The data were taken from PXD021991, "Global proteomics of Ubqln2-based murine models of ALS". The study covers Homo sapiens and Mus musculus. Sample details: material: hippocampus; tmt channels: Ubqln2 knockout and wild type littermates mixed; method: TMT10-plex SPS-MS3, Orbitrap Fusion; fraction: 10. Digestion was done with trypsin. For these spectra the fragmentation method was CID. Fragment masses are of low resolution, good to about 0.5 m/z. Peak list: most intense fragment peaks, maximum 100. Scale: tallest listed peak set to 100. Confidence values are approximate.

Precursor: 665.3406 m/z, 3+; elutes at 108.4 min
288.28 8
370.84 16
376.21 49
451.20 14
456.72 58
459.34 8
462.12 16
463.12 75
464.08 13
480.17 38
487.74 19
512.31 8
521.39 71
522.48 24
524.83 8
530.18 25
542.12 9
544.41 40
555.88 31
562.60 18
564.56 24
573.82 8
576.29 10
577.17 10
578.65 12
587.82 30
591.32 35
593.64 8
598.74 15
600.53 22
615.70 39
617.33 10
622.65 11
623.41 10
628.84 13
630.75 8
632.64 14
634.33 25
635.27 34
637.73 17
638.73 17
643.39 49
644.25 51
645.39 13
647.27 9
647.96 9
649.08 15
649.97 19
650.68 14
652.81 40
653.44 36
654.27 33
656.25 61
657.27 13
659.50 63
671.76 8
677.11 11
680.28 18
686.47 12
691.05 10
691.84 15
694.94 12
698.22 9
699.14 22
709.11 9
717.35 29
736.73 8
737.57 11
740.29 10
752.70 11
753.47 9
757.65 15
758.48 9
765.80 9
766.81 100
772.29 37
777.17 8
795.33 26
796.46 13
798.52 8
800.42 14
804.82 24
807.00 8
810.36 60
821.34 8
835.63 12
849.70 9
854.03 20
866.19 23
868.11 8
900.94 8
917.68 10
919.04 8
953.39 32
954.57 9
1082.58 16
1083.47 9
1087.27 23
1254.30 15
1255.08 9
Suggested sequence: (+229.16)-IHLM(+15.99)GDESAC(+57.02)IAYIR, probability 99%
Chemical formula: C83[13C]4H141N22[15N]O26S2
Bond coverage: 9 of 14
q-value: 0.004
Termini: one end was not made by the enzyme
Order not shown by the fragments: I1-H2, L3-M4, G5-D6, S8-A9, I14-R15
Assignments:
m/z 370.84: b4++
m/z 451.20: y3+
m/z 456.72: b6++
m/z 480.17: b2+
m/z 521.39: b7++
m/z 555.88: b8-H2O++
m/z 600.53: b9++
m/z 617.33: y5-H2O+
m/z 635.27: y5+
m/z 659.50: parent-H2O+++
m/z 680.28: b10++
m/z 736.73: b11++
m/z 740.29: b4+
m/z 772.29: b12++
m/z 795.33: y6+
m/z 796.46: y6+ iso1
m/z 854.03: b13++
m/z 953.39: y8+
m/z 954.57: y8+ iso1
m/z 1082.58: y9+
m/z 1083.47: y9+ iso1